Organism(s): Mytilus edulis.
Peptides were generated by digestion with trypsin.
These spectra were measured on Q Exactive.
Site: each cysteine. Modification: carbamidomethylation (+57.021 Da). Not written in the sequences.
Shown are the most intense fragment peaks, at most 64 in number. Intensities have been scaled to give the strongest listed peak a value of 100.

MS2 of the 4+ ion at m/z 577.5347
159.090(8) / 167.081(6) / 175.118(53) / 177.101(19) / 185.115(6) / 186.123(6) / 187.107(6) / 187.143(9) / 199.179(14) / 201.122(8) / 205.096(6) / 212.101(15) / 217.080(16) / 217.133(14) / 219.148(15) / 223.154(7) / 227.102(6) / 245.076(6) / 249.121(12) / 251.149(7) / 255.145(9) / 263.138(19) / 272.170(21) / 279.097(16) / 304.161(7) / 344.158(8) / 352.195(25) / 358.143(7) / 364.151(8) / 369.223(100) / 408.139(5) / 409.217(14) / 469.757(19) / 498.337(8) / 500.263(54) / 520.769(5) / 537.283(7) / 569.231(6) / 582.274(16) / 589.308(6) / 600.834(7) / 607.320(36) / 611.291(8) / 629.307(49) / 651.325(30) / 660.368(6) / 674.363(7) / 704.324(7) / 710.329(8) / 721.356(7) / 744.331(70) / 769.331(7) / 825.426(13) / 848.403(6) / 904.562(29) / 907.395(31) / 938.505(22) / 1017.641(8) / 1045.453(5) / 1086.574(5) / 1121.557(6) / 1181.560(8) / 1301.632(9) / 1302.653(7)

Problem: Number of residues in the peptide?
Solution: 19 amino acid residues.

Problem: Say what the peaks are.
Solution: y1 at 175.118, y2 at 272.170, y3 at 369.223, y3^2 at 185.115, y4 at 500.263, y5 at 629.307, y6 at 744.331, y7 at 907.395, b7 at 825.426, b8 at 938.505, b8^2 at 469.757, b11^2 at 651.325, y2-17 at 255.145, y3-17 at 352.195, y5-18 at 611.291, internal PN at 212.101, internal TD at 217.080, internal PE at 227.102, internal DE at 245.076, internal FT at 249.121, internal VY at 263.138, internal YD at 279.097, internal PEM at 358.143, internal FTD at 364.151, internal YDE at 408.139

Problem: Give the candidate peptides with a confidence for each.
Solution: KKPNPEMLFTDVYDEMPPR [near certain]

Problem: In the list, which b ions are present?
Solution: b7, b8 and b11.